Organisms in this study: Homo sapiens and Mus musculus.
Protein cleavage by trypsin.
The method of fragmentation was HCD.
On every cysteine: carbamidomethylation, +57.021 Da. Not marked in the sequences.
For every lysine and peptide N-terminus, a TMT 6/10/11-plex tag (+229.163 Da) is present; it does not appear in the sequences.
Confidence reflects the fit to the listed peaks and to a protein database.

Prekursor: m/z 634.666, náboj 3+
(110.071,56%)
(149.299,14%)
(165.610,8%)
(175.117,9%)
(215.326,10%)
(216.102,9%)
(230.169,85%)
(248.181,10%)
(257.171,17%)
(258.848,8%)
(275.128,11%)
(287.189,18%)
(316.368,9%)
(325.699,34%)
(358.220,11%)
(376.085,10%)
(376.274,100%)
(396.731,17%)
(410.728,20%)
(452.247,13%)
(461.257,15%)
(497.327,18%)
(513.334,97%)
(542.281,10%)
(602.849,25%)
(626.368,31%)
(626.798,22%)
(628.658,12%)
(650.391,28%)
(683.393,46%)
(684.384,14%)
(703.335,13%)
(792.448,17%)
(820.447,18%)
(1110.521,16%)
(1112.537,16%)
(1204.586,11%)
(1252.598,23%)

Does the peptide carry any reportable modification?
None.

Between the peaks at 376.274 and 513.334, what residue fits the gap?
The spacing of 137.060 matches histidine (H), whose residue mass is 137.059.

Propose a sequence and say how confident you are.
1) GPLEGHTESDHHK, probability 99%

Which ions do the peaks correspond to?
110.071 → immonium H
230.169 → cleaved tag
257.171 → y2²⁺
287.189 → b1
325.699 → y3²⁺
376.274 → y1
410.728 → b6²⁺
452.247 → b7-H2O²⁺
461.257 → b7²⁺
497.327 → b3
513.334 → y2
626.368 → b4
626.798 → b10²⁺
628.658 → precursor-H2O³⁺
650.391 → y3
683.393 → b5
703.335 → y10²⁺
792.448 → a6
820.447 → b6
1252.598 → b10

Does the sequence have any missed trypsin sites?
No missed cleavages.